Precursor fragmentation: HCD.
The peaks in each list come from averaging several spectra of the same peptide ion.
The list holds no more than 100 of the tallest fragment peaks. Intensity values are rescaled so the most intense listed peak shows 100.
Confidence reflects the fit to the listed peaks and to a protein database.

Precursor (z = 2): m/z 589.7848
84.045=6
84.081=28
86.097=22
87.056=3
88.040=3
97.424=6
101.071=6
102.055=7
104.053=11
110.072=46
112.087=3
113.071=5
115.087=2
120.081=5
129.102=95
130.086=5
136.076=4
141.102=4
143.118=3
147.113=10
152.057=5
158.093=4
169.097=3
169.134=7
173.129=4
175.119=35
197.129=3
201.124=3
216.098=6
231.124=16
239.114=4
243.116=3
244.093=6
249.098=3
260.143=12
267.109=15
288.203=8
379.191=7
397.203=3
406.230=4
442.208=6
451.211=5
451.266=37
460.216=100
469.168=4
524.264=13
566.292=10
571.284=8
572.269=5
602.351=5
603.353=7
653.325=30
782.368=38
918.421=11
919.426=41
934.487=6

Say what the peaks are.
84.045 immonium E-H2O | 84.081 immonium K-NH3 | 86.097 immonium L/I | 102.055 immonium E | 104.053 immonium M | 110.072 immonium H | 112.087 immonium R-NH3 | 136.076 immonium Y | 158.093 y1-NH3 | 175.119 y1 | 239.114 HE-CO internal | 243.116 b2-NH3 | 249.098 HE-H2O internal | 260.143 b2 | 267.109 HE internal | 288.203 y2 | 379.191 b3-H2O | 397.203 b3 | 451.211 y7-H2O++ | 451.266 y3 | 460.216 y7++ | 469.168 HESN[Deamidated] internal | 524.264 y8++ | 566.292 y4 | 653.325 y5 | 782.368 y6 | 919.426 y7

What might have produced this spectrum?
MKHESN[Deamidated]YLR - 99%

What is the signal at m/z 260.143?
m/z 260.143 is labelled b2, which refers to the first 2 residues (MK), charge 1+.

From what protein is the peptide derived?
Sulfite reductase [NADPH] hemoprotein beta-component (cysI, P17846), residues 21 to 29.

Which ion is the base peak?
mz=460.216; ion=y7++; description=the last 7 residues (HESNYLR), charge 2+